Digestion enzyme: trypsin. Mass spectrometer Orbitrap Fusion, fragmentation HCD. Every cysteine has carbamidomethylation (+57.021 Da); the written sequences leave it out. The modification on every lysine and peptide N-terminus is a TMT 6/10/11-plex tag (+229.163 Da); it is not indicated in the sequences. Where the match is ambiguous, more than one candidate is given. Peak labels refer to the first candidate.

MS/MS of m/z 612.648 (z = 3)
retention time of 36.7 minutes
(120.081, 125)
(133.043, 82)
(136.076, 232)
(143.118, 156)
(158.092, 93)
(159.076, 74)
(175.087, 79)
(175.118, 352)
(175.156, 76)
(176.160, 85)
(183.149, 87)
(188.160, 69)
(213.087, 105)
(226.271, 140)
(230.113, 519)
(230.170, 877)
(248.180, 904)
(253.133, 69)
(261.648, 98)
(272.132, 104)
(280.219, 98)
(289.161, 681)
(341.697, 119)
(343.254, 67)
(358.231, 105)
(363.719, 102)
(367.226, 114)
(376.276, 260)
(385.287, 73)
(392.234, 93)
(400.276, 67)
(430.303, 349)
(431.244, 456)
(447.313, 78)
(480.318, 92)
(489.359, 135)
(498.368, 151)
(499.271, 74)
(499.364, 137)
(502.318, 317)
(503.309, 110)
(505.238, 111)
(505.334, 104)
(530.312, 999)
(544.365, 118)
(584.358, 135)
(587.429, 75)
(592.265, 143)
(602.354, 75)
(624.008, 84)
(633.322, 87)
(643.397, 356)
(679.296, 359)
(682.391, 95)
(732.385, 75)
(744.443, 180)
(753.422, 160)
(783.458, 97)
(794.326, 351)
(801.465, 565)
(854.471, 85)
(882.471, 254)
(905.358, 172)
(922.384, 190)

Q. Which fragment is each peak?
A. 175.12 (y1); 289.16 (y2); 505.24 (y4); 592.27 (y5); 679.30 (y6); 794.33 (y7); 922.38 (y8); 431.24 (b2); 530.31 (b3); 643.40 (b4); 744.44 (b5); 801.47 (b6); 158.09 (y1-NH3); 272.13 (y2-NH3); 905.36 (y8-NH3); 783.46 (b6-H2O); 502.32 (a3); 159.08 (int. TG); 230.17 (intact tag)

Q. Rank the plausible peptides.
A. SNVLTGLQDSSTDNR, probability 0.99

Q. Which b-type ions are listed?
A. b2, b3, b4, b5 and b6.